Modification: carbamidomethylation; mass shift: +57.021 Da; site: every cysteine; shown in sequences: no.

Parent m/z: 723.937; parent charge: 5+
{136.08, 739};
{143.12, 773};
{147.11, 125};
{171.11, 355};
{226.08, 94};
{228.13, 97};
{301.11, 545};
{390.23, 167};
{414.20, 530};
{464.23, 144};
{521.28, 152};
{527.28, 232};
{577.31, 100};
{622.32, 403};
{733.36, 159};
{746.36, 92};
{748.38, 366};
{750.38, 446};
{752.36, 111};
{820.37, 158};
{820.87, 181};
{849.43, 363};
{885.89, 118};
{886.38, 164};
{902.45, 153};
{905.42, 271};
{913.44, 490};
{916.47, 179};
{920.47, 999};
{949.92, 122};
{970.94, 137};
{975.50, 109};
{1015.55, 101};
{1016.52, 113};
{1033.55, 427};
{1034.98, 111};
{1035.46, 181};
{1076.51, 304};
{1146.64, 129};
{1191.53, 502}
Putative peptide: AVAAAHTFFVGNPEHMEMQQNLDYYQTMSGVK picked at isotope +1, 85% / something unlisted, 15%
PTMs: none
Theoretical neutral mass: 3613.6428 Da
Taxon: Homo sapiens
Peak labels:
a2+	143.12
immonium Y	136.08
y10+	1191.53
y8+	913.44
y7+	750.38
b2+	171.11
y9+	1076.51
b17++	905.42
b9+	916.47
y4+	390.23
y7-NH3+	733.36
b18++	970.94
y1+	147.11
b19++	1034.98
b10+	1015.55
int(NL)	228.13

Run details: Species of origin: Homo sapiens. The enzyme used for digestion was trypsin. Peptides were fragmented with HCD.